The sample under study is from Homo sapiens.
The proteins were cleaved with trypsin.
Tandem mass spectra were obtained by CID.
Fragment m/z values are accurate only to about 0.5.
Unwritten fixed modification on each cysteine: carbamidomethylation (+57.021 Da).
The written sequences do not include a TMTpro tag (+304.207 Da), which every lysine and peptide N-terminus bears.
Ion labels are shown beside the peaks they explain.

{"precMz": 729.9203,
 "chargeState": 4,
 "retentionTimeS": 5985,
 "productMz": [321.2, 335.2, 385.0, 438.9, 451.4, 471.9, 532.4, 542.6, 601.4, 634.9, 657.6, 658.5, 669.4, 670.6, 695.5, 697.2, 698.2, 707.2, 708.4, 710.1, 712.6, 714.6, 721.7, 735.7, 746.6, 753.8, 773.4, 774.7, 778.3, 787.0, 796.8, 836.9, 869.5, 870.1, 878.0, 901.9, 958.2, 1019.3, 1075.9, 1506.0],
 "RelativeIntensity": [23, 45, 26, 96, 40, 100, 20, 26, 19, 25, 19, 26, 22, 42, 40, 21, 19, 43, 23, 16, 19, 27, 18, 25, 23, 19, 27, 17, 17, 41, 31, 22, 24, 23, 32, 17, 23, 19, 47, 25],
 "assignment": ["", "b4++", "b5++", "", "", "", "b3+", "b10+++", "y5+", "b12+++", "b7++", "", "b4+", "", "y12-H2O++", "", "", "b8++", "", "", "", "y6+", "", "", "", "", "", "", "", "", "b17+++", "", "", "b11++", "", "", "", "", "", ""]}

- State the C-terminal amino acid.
  R, arginine.

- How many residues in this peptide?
  Number of residues: 21.

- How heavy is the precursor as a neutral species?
  Result 2915.652 Da; calc: (m/z − 1.00728) × 4.

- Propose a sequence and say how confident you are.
  GIGHVIKVPDNYGDEIAIELR
How sure: very strong, 99%
Other possibilities: -

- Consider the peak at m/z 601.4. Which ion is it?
  m/z 601.4 represents y5+, namely the last 5 residues (AIELR), charge 1+.

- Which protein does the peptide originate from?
  Regulator of nonsense transcripts 1 (UPF1, Q92900), residues 387 to 407.

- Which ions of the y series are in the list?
  y5 and y6.